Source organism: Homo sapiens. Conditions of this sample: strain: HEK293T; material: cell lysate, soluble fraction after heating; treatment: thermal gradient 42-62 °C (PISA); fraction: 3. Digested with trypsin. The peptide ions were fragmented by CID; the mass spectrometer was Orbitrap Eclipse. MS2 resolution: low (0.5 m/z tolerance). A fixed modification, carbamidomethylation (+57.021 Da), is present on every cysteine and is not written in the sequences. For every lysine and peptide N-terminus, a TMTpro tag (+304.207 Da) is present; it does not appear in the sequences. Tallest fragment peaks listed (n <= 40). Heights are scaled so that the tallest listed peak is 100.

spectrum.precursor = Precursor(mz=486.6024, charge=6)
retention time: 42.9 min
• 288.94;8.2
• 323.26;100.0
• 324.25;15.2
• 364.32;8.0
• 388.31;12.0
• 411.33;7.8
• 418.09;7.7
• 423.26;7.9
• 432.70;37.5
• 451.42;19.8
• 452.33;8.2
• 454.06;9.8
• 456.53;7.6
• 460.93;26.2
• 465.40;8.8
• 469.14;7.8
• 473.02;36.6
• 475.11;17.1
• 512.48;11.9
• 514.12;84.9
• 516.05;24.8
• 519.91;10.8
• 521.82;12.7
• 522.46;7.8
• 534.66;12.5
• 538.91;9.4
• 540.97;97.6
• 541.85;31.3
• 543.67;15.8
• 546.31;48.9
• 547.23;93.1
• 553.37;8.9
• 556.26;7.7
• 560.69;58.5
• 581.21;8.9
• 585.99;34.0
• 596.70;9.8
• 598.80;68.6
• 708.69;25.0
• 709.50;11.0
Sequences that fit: {"ALSTGEKGFGYKGSCFHR": "probable"}
Monoisotopic mass: 2913.5741 Da
Precursor error: -1.2 ppm
Backbone bonds with an ion: 3 of 17
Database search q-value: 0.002
Protein: Peptidyl-prolyl cis-trans isomerase A (PPIA, P62937)
Protein's organism: Homo sapiens
Stretches of unproven order: A1-K7, G10-R18
Matched peaks: 708.69 (y_9++) | 473.02 (y_9+++) | 521.82 (y_10+++) | 540.97 (y_11+++)